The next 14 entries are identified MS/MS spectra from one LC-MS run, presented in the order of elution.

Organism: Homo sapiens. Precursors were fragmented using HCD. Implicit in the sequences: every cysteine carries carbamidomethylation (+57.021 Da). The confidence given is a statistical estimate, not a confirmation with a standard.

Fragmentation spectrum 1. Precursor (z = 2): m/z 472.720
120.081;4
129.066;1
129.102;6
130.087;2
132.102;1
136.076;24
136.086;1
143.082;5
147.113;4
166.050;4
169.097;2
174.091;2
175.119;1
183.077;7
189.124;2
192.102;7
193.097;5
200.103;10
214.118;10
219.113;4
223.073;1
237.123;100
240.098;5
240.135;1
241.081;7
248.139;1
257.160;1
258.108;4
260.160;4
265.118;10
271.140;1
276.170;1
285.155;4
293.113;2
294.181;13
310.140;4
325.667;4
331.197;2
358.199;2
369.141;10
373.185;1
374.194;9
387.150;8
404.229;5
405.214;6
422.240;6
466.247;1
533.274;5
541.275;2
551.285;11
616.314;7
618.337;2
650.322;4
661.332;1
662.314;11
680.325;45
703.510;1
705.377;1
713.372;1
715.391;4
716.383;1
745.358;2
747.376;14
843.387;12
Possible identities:
* TYEEQFK [almost certain]
Mods: none | Intensity explained: 67% | Bonds covered: 6 of 6 | Precursor neutral mass: 943.425 Da | Residues whose order the peaks leave open: none
Annotated peaks:
ion	m/z
immonium F	120.08
y1-H2O	129.10
y1-NH3	130.09
immonium Y	136.08
y1	147.11
a2	237.12
int EQ-H2O	240.10
int EQ	258.11
b2	265.12
y2-H2O	276.17
int YE	293.11
y2	294.18
int EEQ-H2O	369.14
int EEQ	387.15
y3-H2O	404.23
y3-NH3	405.21
y3	422.24
y4-H2O	533.27
y4	551.29
y5-H2O	662.31
y5	680.33
y6	843.39

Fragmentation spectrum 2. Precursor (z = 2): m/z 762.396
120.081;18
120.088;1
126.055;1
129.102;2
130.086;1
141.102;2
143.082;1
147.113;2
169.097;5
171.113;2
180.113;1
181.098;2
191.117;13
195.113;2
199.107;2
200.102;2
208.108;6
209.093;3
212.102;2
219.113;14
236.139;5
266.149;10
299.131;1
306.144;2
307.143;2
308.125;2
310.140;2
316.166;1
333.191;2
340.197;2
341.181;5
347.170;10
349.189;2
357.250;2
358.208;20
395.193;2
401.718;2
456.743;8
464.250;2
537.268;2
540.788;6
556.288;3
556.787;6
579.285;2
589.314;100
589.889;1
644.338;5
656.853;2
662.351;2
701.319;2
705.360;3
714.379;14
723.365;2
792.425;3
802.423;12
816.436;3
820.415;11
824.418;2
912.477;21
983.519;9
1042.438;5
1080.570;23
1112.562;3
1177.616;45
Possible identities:
* FAQPPAPTPTSAPNK [almost certain]
Mods: none | Intensity explained: 78% | Bonds covered: 8 of 14 | Protein's organism: Homo sapiens | Precursor neutral mass: 1522.777 Da | Residues whose order the peaks leave open: F1-A2, P7-T8, P9-A12, P13-N14
Annotated peaks:
ion	m/z
immonium F	120.08
y1-H2O	129.10
y1-NH3	130.09
int PA-CO	141.10
y1	147.11
int PA	169.10
int PT-CO	171.11
int PT-H2O	181.10
a2	191.12
int PP	195.11
int PT	199.11
int AQ	200.10
int PN	212.10
b2	219.11
int PPA	266.15
y3-H2O	340.20
y3-NH3	341.18
b3	347.17
y3	358.21
y9 2+	456.74
int PPAPT	464.25
y11 2+	540.79
y12 2+	589.31
y13-H2O 2+	644.34
y7	714.38
y9	912.48
y10	983.52
y11	1080.57
y12	1177.62

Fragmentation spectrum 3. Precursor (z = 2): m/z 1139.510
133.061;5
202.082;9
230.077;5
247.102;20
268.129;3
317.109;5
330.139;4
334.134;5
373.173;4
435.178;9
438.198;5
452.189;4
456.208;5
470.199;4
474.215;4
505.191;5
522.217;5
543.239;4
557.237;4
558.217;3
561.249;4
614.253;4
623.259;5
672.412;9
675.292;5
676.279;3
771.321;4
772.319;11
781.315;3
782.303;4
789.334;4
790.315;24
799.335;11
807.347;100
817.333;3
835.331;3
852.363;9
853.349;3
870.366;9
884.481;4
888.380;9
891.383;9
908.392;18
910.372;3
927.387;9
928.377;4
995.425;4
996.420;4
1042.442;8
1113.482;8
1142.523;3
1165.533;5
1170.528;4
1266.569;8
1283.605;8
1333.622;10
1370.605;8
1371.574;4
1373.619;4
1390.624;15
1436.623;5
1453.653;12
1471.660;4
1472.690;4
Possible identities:
* GGNTGTSGGQAGPAGLSTPSTSTSNN [almost certain]
Mods: none | Intensity explained: 80% | Bonds covered: 16 of 25 | Protein's organism: Homo sapiens | Precursor neutral mass: 2277.005 Da | Residues whose order the peaks leave open: G1-T4, G5-Q10, P19-S20
Annotated peaks:
ion	m/z
y1	133.06
int SN	202.08
y2-NH3	230.08
y2	247.10
y3-NH3	317.11
b4	330.14
y3	334.13
int STPS	373.17
y4	435.18
b6-H2O	470.20
int PSTST	474.22
y5-NH3	505.19
y5	522.22
b7-H2O	557.24
b7-NH3	558.22
int PSTSTS	561.25
b8-H2O	614.25
y6	623.26
y8-H2O	789.33
y8-NH3	790.32
b10-H2O	799.34
y8	807.35
b10	817.33
b11-H2O	870.37
b11	888.38
y9-NH3	891.38
y9	908.39
b12-H2O	927.39
b12-NH3	928.38
y10	995.43
y10 iso1	996.42
b13	1042.44
b14	1113.48
y12	1165.53
b15	1170.53
b16-NH3	1266.57
b16	1283.61
y14	1333.62
b17	1370.61
y15-NH3	1373.62
y15	1390.62
b18-H2O	1453.65
b18	1471.66

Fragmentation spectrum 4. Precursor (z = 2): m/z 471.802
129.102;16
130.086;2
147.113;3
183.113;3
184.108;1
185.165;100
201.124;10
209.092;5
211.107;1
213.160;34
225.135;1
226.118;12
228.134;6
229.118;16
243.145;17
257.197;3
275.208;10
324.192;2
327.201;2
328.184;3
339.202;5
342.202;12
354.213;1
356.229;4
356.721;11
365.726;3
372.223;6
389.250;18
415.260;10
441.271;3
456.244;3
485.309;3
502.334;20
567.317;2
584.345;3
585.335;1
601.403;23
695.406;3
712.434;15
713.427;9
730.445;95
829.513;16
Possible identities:
* LVEVINKK [almost certain]
Mods: none | Intensity explained: 91% | Bonds covered: 7 of 7 | Protein's organism: Homo sapiens | Precursor neutral mass: 941.589 Da | Residues whose order the peaks leave open: none
Annotated peaks:
ion	m/z
y1-H2O	129.10
y1-NH3	130.09
y1	147.11
a2	185.17
int VE-CO	201.12
int VE-H2O	211.11
b2	213.16
int IN	228.13
int VE	229.12
int NK	243.15
y2-H2O	257.20
y2	275.21
b3-H2O	324.19
int VIN	327.20
int VEV	328.18
b3	342.20
int INK	356.23
y6-H2O 2+	356.72
y6 2+	365.73
y3-NH3	372.22
y3	389.25
y7 2+	415.26
b4	441.27
int EVIN	456.24
y4-NH3	485.31
y4	502.33
y5	601.40
y6-H2O	712.43
y6	730.45
y7	829.51

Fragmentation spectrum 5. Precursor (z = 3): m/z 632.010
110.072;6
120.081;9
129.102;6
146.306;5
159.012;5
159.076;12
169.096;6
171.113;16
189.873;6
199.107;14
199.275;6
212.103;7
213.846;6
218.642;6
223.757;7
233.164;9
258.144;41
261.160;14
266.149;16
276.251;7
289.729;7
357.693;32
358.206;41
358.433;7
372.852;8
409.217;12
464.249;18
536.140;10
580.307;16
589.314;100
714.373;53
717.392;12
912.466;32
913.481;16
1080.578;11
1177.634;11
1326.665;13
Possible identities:
* TGVLFAQPPAPTPTSAPNK [highly likely]
Mods: none | Intensity explained: 78% | Bonds covered: 8 of 18 | Protein's organism: Homo sapiens | Precursor neutral mass: 1893.008 Da | Residues whose order the peaks leave open: T1-G2, L4-Q7, P9-A10, P11-T12, P13-A16, N18-K19
Annotated peaks:
ion	m/z
immonium F	120.08
y1-H2O	129.10
b2	159.08
int PA	169.10
int PT-CO	171.11
int PT	199.11
int PN	212.10
b3	258.14
y2	261.16
int PPA	266.15
y7 2+	357.69
y3	358.21
int PPAPT	464.25
y12-H2O 2+	580.31
y12 2+	589.31
y7	714.37
b7	717.39
y9	912.47
y11	1080.58
y12	1177.63

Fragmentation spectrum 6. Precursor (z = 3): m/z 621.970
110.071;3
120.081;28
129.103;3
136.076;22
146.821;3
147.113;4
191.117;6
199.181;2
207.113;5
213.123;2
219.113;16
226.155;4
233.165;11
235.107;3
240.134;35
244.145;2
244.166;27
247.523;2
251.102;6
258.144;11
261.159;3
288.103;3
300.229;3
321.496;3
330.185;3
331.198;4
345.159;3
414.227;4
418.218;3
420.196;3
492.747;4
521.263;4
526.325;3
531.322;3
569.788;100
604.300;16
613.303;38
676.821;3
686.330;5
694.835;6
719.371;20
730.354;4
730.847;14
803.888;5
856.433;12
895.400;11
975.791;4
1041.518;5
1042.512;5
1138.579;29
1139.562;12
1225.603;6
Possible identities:
* GSLFAYSPGGAHGMLSSPK [almost certain]
Mods: none | Intensity explained: 85% | Bonds covered: 12 of 18 | Protein's organism: Homo sapiens | Precursor neutral mass: 1862.888 Da | Residues whose order the peaks leave open: G1-L3, G10-A11, G13-S16
Annotated peaks:
ion	m/z
immonium H	110.07
immonium F	120.08
y1-H2O	129.10
immonium Y	136.08
y1	147.11
int FA-CO	191.12
int AY-CO	207.11
int FA	219.11
y2-H2O	226.16
int LF-CO	233.17
int AY	235.11
b3-H2O	240.13
y2	244.17
int YS	251.10
b3	258.14
int LF	261.16
y3	331.20
int PGGAH	420.20
y10 2+	492.75
y11 2+	521.26
y12 2+	569.79
y13-H2O 2+	604.30
y13 2+	613.30
y14-NH3 2+	686.33
y14 2+	694.84
y7	719.37
y15 2+	730.35
y16 2+	803.89
y8	856.43
y11	1041.52
y11 iso1	1042.51
y12	1138.58
y13	1225.60

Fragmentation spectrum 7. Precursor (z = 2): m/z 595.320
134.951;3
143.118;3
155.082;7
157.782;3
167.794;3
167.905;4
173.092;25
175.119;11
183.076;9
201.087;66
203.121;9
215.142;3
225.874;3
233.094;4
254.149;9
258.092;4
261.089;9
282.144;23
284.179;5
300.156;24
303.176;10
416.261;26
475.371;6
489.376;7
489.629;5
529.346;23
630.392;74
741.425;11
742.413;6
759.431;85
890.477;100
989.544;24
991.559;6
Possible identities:
* Q[Deamidated]AVMETLLQR [highly likely]
Mods: deamidation on Q1 | Intensity explained: 87% | Bonds covered: 8 of 9 | Protein's organism: Homo sapiens | Precursor neutral mass: 1188.625 Da | Residues whose order the peaks leave open: Q1-A2
Annotated peaks:
ion	m/z
a2	173.09
y1	175.12
b2-H2O	183.08
b2	201.09
int ME-CO	233.09
int ME	261.09
b3-H2O	282.14
b3	300.16
y2	303.18
y3	416.26
y4	529.35
y5	630.39
y6-H2O	741.43
y6-NH3	742.41
y6	759.43
y7	890.48
y8	989.54

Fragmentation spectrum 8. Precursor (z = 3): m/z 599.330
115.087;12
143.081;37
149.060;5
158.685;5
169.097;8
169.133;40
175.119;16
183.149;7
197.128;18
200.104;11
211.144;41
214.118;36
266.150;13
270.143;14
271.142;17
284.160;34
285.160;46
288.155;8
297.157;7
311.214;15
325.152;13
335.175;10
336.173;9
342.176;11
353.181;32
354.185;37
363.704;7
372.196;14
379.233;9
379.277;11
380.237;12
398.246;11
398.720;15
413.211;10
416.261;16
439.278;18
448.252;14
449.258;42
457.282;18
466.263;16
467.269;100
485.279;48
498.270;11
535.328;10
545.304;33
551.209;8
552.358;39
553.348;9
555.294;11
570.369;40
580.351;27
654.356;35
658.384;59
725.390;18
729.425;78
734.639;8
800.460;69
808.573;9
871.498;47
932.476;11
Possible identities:
* AAAAQAAVAAQAAALEQLR isolated at M+1 [highly likely]
Mods: none | Intensity explained: 35% | Bonds covered: 13 of 18 | Protein's organism: Homo sapiens | Precursor neutral mass: 1794.968 Da (M+1 peak) | Residues whose order the peaks leave open: A4-Q5, A10-Q11, Q17-L18
Annotated peaks:
ion	m/z
a2	115.09
b2	143.08
y1	175.12
b3	214.12
int AAAQ	342.18
b5	413.21
y3	416.26
y4	545.30
b7	555.29
b8	654.36
y5	658.38
b9	725.39
y6	729.43
y7	800.46
y8	871.50

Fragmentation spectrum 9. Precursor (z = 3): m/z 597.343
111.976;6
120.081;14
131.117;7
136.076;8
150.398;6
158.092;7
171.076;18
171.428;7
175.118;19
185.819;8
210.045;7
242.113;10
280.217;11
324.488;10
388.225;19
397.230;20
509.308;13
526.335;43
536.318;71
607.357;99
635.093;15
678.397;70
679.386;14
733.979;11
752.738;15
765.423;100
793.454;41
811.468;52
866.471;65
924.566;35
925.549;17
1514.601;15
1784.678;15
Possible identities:
* KGLNLPTSITSAAFTLR [almost certain]
Mods: none | Intensity explained: 71% | Bonds covered: 8 of 16 | Precursor neutral mass: 1789.007 Da | Residues whose order the peaks leave open: K1-L5, P6-S8, F14-L16
Annotated peaks:
ion	m/z
immonium F	120.08
y1-NH3	158.09
y1	175.12
b8-H2O 2+	397.23
b5-NH3	509.31
b5	526.34
y4	536.32
y5	607.36
y6	678.40
y7	765.42
b8-H2O	793.45
b8	811.47
y8	866.47

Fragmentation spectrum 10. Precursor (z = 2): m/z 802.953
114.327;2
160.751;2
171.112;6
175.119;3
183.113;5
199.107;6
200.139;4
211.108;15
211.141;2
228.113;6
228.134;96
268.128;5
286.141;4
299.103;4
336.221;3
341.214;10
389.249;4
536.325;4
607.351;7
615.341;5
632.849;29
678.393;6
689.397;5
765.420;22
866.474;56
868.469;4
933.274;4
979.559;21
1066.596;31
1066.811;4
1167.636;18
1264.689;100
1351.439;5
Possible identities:
* LNLPTSITSAAFTLR [almost certain]
Mods: none | Intensity explained: 91% | Bonds covered: 12 of 14 | Precursor neutral mass: 1603.891 Da | Residues whose order the peaks leave open: L1-N2, T13-L14
Annotated peaks:
ion	m/z
int PT-CO	171.11
y1	175.12
int PT	199.11
a2	200.14
b2-NH3	211.11
b2	228.13
int PTS-H2O	268.13
int PTS	286.14
b3	341.21
y3	389.25
y4	536.33
y5	607.35
y12 2+	632.85
y6	678.39
y13 2+	689.40
y7	765.42
y8	866.47
y9	979.56
y10	1066.60
y11	1167.64
y12	1264.69

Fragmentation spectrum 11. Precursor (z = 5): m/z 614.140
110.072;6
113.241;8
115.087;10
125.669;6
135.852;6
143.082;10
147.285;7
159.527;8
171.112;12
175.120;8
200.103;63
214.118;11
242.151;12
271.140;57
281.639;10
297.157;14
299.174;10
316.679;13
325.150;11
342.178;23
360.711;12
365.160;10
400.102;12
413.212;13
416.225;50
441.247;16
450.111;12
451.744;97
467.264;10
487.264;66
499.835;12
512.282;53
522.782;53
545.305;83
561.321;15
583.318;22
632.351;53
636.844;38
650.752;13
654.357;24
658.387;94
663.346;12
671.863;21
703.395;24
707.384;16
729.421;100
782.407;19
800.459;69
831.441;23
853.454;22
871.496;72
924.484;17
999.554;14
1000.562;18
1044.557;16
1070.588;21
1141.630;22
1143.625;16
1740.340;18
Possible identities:
* AGHPVVAAQAAAVQAAAAQAAVAAQAAALEQLR isolated at M+1 [highly likely]
Mods: none | Intensity explained: 75% | Bonds covered: 19 of 32 | Protein's organism: Homo sapiens | Precursor neutral mass: 3065.664 Da (M+1 peak) | Residues whose order the peaks leave open: A1-V6, Q14-A15, A17-V22, E30-L32
Annotated peaks:
ion	m/z
immonium H	110.07
int AA-CO	115.09
int AA	143.08
int VA	171.11
y1	175.12
int AQ	200.10
int AAA	214.12
int QL	242.15
int AAQ	271.14
b7 2+	316.68
int AAQA	342.18
b9 2+	416.23
b10 2+	451.74
b11 2+	487.26
b12 2+	522.78
y4	545.31
b6	561.32
b7	632.35
y5	658.39
b15-NH3 2+	663.35
b15 2+	671.86
b8	703.40
b16 2+	707.38
y6	729.42
y7	800.46
b9	831.44
y8	871.50
y9	999.55
y9 iso1	1000.56
b12	1044.56
y10	1070.59
y11	1141.63
b13	1143.63

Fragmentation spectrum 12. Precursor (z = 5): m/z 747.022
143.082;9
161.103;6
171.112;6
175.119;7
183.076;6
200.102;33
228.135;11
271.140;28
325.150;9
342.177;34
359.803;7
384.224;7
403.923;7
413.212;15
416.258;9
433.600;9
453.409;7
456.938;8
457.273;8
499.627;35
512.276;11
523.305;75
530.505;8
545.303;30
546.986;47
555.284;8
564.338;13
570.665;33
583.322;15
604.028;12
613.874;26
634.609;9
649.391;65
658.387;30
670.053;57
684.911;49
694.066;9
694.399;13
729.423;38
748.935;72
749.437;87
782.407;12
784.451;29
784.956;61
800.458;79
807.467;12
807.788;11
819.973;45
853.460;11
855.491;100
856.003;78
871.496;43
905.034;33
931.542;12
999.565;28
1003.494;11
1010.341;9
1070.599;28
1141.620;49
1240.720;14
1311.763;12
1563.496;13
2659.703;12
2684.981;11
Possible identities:
* RLPVSLAGHPVVAAQAAAVQAAAAQAAVAAQAAALEQLR [almost certain]
Mods: none | Intensity explained: 77% | Bonds covered: 23 of 38 | Protein's organism: Homo sapiens | Precursor neutral mass: 3730.074 Da | Residues whose order the peaks leave open: R1-H9, P10-V11, Q20-A21, A22-A26, Q37-L38
Annotated peaks:
ion	m/z
int AA	143.08
int VA	171.11
y1	175.12
int AQ	200.10
int VQ	228.14
int AAQ	271.14
int AAQA	342.18
y3	416.26
b14 3+	456.94
b9-H2O 2+	457.27
b15 3+	499.63
b16 3+	523.31
y4	545.30
b17 3+	546.99
b11 2+	564.34
b18 3+	570.67
b12 2+	613.87
b13 2+	649.39
y5	658.39
b21 3+	670.05
b14 2+	684.91
y6	729.42
b15 2+	748.94
b15 2+ iso1	749.44
b16 2+	784.45
y7	800.46
b26 3+	807.47
b17 2+	819.97
y18-H2O 2+	853.46
b18 2+	855.49
y8	871.50
b19 2+	905.03
b9	931.54
y9	999.57
y10	1070.60
y11	1141.62
y12	1240.72

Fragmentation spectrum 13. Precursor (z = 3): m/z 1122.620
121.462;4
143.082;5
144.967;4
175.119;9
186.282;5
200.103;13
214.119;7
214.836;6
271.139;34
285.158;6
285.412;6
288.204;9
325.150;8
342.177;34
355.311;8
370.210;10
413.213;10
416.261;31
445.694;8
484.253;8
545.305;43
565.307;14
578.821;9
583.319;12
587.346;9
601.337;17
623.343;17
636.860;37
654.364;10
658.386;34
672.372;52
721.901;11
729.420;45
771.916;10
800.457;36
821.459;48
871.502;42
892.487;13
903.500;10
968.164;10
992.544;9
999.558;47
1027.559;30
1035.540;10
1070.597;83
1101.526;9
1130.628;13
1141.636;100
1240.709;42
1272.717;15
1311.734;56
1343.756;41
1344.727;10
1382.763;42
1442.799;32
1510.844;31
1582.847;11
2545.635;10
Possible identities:
* VSLAGHPVVAAQAAAVQAAAAQAAVAAQAAALEQLR isolated at M+1 [highly likely]
Mods: none | Intensity explained: 84% | Bonds covered: 23 of 35 | Protein's organism: Homo sapiens | Precursor neutral mass: 3364.838 Da (M+1 peak) | Residues whose order the peaks leave open: V1-H6, P7-Q12, Q17-A18
Annotated peaks:
ion	m/z
int AA	143.08
y1	175.12
int AQ	200.10
int AAA	214.12
int AAQ	271.14
int AAAA	285.16
y2	288.20
int AAQA	342.18
int VAAQ	370.21
y3	416.26
y4	545.31
b6	565.31
b13 2+	601.34
b14 2+	636.86
y5	658.39
b15 2+	672.37
b16 2+	721.90
y6	729.42
y7	800.46
b18 2+	821.46
y8	871.50
b20 2+	892.49
y9	999.56
b23 2+	1027.56
y10	1070.60
b12	1130.63
y11	1141.64
y12	1240.71
b14	1272.72
y13	1311.73
b15	1343.76
y14	1382.76
b16	1442.80
y15	1510.84

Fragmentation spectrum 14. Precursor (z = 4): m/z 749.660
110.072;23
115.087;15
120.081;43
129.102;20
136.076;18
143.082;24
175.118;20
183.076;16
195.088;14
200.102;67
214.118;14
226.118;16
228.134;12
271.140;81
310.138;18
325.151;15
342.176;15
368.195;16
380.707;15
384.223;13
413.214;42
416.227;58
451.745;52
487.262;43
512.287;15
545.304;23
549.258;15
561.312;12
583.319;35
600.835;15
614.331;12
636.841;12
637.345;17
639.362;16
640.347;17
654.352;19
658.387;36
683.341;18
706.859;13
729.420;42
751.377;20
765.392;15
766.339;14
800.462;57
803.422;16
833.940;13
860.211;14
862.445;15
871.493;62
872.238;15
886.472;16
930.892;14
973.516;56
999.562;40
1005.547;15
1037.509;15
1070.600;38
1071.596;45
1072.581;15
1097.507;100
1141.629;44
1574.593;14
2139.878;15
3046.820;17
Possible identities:
* GHPVVAAQAAAVQAAAAQAAVAAQAAALEQLR isolated at M+1 [highly likely]
Mods: none | Intensity explained: 58% | Bonds covered: 17 of 31 | Protein's organism: Homo sapiens | Precursor neutral mass: 2994.611 Da (M+1 peak) | Residues whose order the peaks leave open: G1-H2, P3-A6, A7-Q8, A14-V21, E29-L31
Annotated peaks:
ion	m/z
immonium H	110.07
int AA-CO	115.09
int AA	143.08
y1	175.12
b2	195.09
int AQ	200.10
int AAA	214.12
int VQ	228.13
int AAQ	271.14
int AAQA	342.18
b8 2+	380.71
b9 2+	416.23
b10 2+	451.75
b11 2+	487.26
y4	545.30
b6	561.31
b13 2+	600.84
b7-H2O	614.33
y5	658.39
y6	729.42
y7	800.46
b19-NH3 2+	833.94
y8	871.49
b11	973.52
y9	999.56
y10	1070.60
y10 iso1	1071.60
b12	1072.58
y11	1141.63